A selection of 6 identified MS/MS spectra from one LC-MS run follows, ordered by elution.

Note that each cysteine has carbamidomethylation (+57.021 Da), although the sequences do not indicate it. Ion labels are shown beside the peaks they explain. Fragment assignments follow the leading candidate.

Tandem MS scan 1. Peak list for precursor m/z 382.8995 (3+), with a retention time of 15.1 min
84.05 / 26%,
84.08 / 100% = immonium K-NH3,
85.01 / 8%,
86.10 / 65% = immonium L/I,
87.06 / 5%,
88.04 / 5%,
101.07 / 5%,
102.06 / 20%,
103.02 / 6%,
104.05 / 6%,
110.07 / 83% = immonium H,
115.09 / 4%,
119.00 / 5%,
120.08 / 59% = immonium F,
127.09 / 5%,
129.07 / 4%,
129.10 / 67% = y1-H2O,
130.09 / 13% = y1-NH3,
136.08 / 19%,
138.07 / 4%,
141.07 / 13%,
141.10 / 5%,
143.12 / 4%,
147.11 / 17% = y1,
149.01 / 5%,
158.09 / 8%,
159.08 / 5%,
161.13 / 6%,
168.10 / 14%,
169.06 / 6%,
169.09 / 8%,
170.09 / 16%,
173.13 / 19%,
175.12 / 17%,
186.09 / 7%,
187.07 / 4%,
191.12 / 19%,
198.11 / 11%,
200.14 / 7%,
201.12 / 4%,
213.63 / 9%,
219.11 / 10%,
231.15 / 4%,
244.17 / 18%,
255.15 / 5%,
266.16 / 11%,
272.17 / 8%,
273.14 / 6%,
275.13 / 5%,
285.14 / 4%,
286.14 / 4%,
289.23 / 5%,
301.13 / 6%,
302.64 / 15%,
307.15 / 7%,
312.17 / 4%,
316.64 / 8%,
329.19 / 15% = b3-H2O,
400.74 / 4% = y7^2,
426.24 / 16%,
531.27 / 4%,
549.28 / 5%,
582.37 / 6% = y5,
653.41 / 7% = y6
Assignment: KFAFAGIHKK - 90%
Mods: none | Source protein: Hydrazine synthase alpha subunit middle domain-containing protein (BIY37_13110, A0A1V6LWQ0) | Location: 118-127 | Organism: Candidatus Brocadia

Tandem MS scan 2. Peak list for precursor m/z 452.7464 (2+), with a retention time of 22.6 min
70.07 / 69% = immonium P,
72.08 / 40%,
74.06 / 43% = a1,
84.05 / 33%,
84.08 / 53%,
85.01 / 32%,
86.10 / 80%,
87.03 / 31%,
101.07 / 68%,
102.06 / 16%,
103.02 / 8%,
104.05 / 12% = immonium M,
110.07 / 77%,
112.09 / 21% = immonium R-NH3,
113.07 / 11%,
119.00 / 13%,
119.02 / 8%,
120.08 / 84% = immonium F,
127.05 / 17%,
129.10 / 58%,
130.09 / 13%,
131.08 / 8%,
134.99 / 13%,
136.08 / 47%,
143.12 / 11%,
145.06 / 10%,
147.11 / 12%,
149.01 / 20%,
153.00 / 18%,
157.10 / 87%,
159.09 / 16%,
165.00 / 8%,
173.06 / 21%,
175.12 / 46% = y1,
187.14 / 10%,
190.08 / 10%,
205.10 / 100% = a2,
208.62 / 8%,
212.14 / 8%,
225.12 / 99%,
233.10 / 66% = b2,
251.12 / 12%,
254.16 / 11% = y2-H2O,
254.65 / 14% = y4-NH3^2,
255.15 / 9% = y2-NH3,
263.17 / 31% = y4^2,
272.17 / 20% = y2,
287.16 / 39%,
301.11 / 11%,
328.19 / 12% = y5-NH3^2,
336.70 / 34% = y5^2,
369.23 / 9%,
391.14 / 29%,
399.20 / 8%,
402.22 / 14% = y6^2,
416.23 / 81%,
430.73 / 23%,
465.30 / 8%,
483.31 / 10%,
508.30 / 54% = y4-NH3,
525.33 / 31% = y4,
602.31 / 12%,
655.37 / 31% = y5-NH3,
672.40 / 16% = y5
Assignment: TMFPRPR - 98%
Mods: none

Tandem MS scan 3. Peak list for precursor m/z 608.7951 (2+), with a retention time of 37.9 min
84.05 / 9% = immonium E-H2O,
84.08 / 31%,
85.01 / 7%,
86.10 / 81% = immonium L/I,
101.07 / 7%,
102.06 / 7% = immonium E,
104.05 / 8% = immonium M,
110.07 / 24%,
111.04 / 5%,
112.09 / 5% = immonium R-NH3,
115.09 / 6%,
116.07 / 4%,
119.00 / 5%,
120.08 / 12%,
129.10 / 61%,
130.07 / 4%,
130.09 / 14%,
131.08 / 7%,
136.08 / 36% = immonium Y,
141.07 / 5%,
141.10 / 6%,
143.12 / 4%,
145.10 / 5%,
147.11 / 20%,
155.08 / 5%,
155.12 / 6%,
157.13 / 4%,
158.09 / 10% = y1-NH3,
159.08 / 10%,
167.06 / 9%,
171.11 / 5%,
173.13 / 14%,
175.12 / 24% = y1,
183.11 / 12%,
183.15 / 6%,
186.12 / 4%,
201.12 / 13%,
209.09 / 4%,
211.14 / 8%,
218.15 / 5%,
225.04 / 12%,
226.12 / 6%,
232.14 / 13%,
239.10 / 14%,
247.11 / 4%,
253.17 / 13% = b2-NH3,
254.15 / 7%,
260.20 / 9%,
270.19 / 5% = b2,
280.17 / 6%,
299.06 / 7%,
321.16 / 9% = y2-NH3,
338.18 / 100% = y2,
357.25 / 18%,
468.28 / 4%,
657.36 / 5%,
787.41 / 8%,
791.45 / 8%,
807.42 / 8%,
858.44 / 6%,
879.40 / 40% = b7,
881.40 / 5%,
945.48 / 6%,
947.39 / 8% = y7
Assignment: IRMEAYDYR - 90%
Mods: none | Source protein: Small ribosomal subunit protein uS10 (rpsJ, Q1Q139) | Location: 16-24 | Organism: Kuenenia stuttgartiensis

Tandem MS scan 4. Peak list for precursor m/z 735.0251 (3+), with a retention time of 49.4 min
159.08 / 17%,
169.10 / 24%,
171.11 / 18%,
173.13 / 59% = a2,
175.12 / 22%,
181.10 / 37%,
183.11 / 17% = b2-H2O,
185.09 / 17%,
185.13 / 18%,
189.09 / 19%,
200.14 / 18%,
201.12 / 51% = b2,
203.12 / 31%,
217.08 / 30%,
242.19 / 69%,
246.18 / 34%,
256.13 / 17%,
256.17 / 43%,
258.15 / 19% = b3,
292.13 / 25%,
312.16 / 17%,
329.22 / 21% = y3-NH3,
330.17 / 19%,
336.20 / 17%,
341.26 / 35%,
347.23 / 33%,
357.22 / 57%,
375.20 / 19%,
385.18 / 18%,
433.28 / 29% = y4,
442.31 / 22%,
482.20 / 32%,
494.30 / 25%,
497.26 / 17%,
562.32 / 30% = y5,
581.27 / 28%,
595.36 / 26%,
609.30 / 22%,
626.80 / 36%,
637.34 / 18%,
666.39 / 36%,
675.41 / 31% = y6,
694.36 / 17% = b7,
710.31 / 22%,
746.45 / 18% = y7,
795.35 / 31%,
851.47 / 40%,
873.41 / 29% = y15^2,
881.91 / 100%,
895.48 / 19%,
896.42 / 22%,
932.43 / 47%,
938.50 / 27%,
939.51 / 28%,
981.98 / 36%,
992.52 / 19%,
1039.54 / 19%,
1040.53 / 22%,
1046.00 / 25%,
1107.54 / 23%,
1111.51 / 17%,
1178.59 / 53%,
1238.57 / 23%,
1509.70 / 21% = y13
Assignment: ISGAEHVEFEDENALESAKK - 90%
Mods: none | Source protein: Carbon monoxide dehydrogenase (acsA, Q1PYY8) | Location: 356-375 | Organism: Kuenenia stuttgartiensis

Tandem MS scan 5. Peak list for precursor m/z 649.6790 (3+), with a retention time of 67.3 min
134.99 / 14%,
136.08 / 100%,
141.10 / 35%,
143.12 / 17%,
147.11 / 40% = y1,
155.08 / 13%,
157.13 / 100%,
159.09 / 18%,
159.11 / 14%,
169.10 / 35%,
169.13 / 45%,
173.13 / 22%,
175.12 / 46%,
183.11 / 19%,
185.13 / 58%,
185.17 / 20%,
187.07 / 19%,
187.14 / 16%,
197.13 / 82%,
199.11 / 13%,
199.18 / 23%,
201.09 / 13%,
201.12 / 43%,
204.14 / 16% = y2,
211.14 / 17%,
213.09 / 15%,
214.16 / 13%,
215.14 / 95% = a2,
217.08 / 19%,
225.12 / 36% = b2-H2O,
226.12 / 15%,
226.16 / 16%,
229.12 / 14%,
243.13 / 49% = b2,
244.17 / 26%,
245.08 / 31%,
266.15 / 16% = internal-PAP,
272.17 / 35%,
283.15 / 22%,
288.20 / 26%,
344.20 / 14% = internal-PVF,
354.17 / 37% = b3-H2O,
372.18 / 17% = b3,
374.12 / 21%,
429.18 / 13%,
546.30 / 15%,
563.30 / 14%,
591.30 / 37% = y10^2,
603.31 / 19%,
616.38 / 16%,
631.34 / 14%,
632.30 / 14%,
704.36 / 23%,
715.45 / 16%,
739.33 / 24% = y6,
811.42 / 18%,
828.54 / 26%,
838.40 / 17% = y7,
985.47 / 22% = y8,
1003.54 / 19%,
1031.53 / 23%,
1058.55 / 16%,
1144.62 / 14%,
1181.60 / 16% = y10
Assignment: EIELLPAPVFVHCHTGK - 99%
Mods: only the fixed ones | Source protein: DSP-PTPase phosphatase fused to NAD+ Kinase domain-containing protein (KsCSTR_01350, Q1PV06) | Location: 84-100 | Organism: Kuenenia stuttgartiensis

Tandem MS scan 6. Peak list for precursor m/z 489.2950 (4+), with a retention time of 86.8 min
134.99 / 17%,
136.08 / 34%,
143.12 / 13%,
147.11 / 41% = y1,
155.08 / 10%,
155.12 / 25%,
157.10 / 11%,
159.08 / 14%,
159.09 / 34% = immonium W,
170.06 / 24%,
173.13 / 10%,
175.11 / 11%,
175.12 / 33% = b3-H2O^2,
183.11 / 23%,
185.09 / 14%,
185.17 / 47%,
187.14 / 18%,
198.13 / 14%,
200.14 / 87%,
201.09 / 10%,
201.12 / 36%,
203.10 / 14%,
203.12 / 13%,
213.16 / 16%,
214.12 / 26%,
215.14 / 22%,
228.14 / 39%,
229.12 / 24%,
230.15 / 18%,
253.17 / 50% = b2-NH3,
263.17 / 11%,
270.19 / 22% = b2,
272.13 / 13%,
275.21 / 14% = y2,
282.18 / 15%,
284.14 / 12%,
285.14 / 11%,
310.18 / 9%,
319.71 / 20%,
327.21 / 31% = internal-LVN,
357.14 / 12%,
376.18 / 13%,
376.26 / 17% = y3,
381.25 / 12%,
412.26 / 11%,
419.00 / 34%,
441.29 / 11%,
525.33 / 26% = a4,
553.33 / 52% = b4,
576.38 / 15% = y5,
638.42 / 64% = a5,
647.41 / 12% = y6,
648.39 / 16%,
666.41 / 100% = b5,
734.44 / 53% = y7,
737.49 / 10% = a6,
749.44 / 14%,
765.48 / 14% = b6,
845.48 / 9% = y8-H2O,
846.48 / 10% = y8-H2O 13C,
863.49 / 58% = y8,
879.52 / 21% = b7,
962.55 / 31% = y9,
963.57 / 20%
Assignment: LRPWLVNLVESASITKK - 99%
Mods: none | Source protein: Peptidyl-prolyl cis-trans isomerase ppiD (psrA, Q1Q5X6) | Location: 298-314 | Organism: Kuenenia stuttgartiensis

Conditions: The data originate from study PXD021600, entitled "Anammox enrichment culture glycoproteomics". The study covers Candidatus Kuenenia stuttgartensis and Candidatus Brocadia sapporoensis. Sample details: material: enrichment culture biomass. Enzyme used for proteolysis: trypsin. The fragmentation method was HCD, and the measurements were made on Q Exactive.